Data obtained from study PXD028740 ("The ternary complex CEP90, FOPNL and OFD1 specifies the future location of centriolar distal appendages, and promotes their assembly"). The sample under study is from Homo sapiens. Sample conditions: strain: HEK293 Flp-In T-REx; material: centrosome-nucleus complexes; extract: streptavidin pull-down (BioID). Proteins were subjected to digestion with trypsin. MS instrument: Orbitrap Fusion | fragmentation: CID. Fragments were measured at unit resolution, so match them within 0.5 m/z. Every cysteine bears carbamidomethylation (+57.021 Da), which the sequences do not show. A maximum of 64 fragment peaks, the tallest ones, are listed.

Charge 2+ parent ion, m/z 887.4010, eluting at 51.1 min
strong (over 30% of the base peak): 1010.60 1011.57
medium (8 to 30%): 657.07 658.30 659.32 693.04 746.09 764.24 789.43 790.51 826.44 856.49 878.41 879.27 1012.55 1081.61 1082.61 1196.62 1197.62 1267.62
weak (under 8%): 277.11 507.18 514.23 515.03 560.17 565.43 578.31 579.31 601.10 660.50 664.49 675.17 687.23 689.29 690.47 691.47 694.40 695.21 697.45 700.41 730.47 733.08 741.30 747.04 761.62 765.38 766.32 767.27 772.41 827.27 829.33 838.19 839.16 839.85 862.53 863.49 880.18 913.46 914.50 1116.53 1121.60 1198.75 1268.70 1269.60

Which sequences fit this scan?
#1 M(+15.99)ETEADAPSPAPSLGER [99%]

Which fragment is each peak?
| m/z | ion |
|---|---|
| 1010.60 | y10 |
| 1011.57 | y10 iso1 |
| 826.44 | y8 |
| 693.04 | b6 |
| 658.30 | y6 |
| 1081.61 | y11 |
| 1196.62 | y12 |
| 764.24 | b7 |
| 1197.62 | y12 iso1 |
| 878.41 | p-H2O^2+ |
| 1082.61 | y11 iso1 |
| 1267.62 | y13 |
| 659.32 | y6 iso1 |
| 1268.70 | y13 iso1 |
| 578.31 | b5 |
| 827.27 | y8 iso1 |
| 277.11 | b2 |
| 913.46 | y9 |
| 765.38 | b7 iso1 |
| 675.17 | b6-H2O |
| 1116.53 | b11 |
| 560.17 | b5-H2O |
| 507.18 | b4 |

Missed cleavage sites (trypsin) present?
It has none.